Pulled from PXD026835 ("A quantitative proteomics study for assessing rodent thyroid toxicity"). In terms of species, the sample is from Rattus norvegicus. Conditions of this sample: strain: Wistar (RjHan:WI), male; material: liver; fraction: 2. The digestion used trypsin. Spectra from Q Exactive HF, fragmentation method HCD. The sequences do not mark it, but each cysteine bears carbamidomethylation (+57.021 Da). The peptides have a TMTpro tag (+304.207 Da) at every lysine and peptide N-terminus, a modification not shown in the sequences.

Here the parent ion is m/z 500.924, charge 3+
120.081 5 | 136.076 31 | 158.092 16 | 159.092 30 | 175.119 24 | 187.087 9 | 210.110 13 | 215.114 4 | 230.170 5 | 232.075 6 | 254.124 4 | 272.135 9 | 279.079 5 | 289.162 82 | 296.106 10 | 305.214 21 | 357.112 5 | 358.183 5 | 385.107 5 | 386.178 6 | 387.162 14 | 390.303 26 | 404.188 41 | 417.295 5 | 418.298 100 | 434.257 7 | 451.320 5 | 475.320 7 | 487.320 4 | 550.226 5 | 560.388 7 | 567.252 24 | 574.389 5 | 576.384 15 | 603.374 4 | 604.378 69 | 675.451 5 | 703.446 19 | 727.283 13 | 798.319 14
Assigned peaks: 175.119: y1, 289.162: y3, 404.188: y4, 567.252: y5, 727.283: y6, 798.319: y7, 418.298: b1, 604.378: b2, 703.446: b3, 158.092: y1-17, 215.114: y2-17, 272.135: y3-17, 386.178: y4-18, 387.162: y4-17, 550.226: y5-17, 390.303: a1, 576.384: a2, 675.451: a3, 232.075: internal-AC, 136.076: Y immonium, 159.092: W immonium, 305.214: tag ion
Interpretation: LWVACYN(+0.98)GGR
ID confidence: almost certain, 99%
Close rivals: none
Molecular formula: C61[13C]7H102N16[15N]2O18S
Calculated monoisotopic mass: 1499.7516 Da
Intensity explained: 84%
Bonds covered: 8 of 9
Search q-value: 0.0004
Stretches of unproven order: none